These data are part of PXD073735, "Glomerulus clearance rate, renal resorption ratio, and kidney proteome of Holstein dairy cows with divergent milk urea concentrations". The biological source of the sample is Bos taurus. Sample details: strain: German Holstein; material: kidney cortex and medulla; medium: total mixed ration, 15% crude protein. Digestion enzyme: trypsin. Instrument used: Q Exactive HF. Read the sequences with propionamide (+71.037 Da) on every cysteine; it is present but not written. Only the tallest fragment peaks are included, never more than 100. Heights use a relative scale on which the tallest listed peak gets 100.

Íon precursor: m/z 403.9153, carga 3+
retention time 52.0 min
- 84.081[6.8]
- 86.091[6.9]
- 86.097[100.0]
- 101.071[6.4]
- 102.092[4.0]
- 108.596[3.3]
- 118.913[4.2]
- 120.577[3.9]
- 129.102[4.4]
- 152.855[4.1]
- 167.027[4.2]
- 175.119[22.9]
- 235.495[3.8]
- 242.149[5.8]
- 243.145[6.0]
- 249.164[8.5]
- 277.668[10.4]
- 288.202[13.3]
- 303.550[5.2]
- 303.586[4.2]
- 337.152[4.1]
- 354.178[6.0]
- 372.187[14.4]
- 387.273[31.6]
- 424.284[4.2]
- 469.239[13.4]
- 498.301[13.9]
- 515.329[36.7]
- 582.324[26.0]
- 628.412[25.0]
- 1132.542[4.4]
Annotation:
- y1, 175.119
- y2, 288.202
- y3, 387.273
- y4, 515.329
- y5, 628.412
- b2, 243.145
- b3, 372.187
- b4, 469.239
- b5, 582.324
- y4-NH3, 498.301
- b3-H2O, 354.178
- int(LQ), 242.149
- imm(K-NH3), 84.081
- imm(L/I), 86.097
- imm(Q), 101.071
Suggested sequence: NKEPILQVLR
P(correct): 0.99
Could also be: none
Molecular formula: C54H96N16O15
Monoisotopic mass: 1208.7241 Da
Bonds covered: 8 of 9
Source protein: Methyltransferase-like 26 (METTL26, Q32KX8)
Location: 10-19
Protein's organism: Bos taurus